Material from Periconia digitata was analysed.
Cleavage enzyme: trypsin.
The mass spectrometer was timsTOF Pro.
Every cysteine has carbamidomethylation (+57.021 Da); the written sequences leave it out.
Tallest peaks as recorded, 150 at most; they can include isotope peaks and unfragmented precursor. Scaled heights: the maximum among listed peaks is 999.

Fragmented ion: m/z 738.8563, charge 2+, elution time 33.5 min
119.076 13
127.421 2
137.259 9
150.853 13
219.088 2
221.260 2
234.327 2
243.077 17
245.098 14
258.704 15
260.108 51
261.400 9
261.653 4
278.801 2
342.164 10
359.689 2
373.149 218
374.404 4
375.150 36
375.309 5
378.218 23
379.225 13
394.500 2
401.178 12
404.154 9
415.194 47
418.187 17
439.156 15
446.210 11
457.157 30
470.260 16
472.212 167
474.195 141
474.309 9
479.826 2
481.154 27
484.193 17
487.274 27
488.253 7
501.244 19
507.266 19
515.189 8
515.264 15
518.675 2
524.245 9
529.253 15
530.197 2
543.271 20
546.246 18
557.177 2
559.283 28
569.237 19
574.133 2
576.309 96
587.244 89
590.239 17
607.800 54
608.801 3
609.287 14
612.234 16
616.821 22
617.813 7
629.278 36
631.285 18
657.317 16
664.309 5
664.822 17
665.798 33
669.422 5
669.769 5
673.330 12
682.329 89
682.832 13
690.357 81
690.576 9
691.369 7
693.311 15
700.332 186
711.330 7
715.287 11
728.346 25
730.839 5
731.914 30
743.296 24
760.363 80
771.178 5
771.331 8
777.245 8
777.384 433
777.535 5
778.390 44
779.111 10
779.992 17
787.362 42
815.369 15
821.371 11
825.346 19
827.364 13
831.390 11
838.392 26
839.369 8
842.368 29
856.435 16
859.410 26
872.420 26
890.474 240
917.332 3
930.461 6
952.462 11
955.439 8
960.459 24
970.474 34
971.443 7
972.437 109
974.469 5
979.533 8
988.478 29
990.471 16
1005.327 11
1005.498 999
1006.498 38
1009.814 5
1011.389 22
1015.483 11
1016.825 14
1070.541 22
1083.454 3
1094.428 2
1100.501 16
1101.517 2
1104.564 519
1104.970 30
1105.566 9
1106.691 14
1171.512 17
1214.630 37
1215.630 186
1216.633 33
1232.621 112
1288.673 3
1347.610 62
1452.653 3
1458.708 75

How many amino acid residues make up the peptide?
The peptide has 13 residues.

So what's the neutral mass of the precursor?
By the relation M = (m/z − 1.00728) × 2, M is 1475.698 Da.

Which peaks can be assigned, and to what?
mz,ion
245.098,b2+
373.149,b3+
401.178,SNAQ internal
472.212,b4+
474.195,MQVD internal
488.253,y4-NH3+
559.283,y5-NH3+
569.237,b5-H2O+
576.309,y5+
587.244,b5+
607.800,y11-H2O++
616.821,y11++
673.330,y6-NH3+
682.329,y12++
682.832,y12++ M+1
690.357,y6+
700.332,b6+
760.363,y7-NH3+
777.384,y7+
778.390,y7+ M+1
787.362,b7+
890.474,y8+
972.437,b9+
988.478,y9-NH3+
1005.498,y9+
1006.498,y9+ M+1
1083.454,b10-NH3+
1100.501,b10+
1104.564,y10+
1105.566,y10+ M+1
1214.630,y11-H2O+
1232.621,y11+

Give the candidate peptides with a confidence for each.
(ac)-AMQVDLSNAQMVK (0.99)

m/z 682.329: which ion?
The ion at m/z 682.329 is y12++, corresponding to the last 12 residues (MQVDLSNAQMVK), charge 2+.

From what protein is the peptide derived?
T-complex protein 1 subunit epsilon (PDIGIT_LOCUS5019, A0A9W4XNY2), residues 2 to 14.